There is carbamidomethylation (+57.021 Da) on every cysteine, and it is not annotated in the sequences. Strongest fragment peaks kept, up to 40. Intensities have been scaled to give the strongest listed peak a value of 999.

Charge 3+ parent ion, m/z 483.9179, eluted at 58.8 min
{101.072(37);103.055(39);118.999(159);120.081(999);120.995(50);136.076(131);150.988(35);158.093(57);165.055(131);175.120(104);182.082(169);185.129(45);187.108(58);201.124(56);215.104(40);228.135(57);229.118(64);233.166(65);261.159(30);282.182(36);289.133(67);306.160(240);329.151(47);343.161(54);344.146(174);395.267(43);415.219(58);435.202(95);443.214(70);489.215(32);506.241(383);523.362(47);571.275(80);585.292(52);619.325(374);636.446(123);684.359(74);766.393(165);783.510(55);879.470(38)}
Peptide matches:
1. VEDVQLFLAEMR | firm
Molecular formula: C64H104N16O20S
Calculated monoisotopic mass: 1448.7334 Da
Precursor mass error: -1.0 ppm
Bond coverage: 10 of 11
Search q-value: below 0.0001
Protein match: Methyltransferase (FUG_LOCUS220780, A0A4U9EWZ7)
Assigned peaks: Imm-F = 120.081; y4 = 506.241; y5 = 619.325; y2 = 306.160; b3 = 344.146; y6 = 766.393; y1 = 175.120; y3 = 435.202; b5 = 571.275; b6 = 684.359; b4 = 443.214; y2-NH3 = 289.133; internal-LF-CO = 233.166; b2 = 229.118; a4 = 415.219; internal-DV-CO = 187.108; y1-NH3 = 158.093; internal-VQ = 228.135; a2 = 201.124; internal-DVQ = 343.161; internal-LA = 185.129; internal-DV = 215.104; y7 = 879.470; Imm-Q = 101.072; y4-NH3 = 489.215; internal-LF = 261.159

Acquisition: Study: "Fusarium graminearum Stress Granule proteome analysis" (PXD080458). Biological source: Fusarium graminearum. The sample: extract: stress granule-enriched fraction. Protein cleavage by trypsin. Instrument used: Q Exactive.